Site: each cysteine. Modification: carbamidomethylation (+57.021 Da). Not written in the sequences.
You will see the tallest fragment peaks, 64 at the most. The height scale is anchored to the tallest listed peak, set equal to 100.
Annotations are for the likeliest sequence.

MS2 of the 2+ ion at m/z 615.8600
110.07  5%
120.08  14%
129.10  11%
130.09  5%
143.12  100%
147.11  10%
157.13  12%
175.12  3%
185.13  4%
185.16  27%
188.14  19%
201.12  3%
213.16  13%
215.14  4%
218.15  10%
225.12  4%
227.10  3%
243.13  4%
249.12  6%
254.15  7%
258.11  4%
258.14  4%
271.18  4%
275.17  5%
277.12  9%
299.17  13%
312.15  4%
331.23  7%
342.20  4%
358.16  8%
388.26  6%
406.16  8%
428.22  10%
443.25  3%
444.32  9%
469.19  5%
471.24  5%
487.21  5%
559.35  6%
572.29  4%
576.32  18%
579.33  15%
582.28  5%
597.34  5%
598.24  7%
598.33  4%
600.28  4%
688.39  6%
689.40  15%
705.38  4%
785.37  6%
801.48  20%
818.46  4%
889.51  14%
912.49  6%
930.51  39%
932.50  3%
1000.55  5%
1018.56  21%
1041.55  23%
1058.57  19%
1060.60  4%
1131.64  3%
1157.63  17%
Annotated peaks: 147.11 [y1] | 275.17 [y2] | 388.26 [y3] | 576.32 [y5] | 689.40 [y6] | 889.51 [y8] | 1018.56 [y9] | 1131.64 [y10] | 213.16 [b2] | 342.20 [b3] | 129.10 [y1-H2O] | 130.09 [y1-NH3] | 258.14 [y2-NH3] | 1000.55 [y9-H2O] | 185.16 [a2] | 443.25 [internal LESL]
Suggested sequence: VLESLIGMIQK, very strong, 99%
Modified residues: none
Chemical formula: C55H99N13O16S
Monoisotopic mass: 1229.7053 Da
Error: +0.1 ppm
Share of listed intensity explained: 25%
Cleavages seen: 8 of 10
Neutral mass: 1229.705 Da

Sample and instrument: Peptides were generated by digestion with trypsin. Data were collected on Orbitrap Fusion Lumos.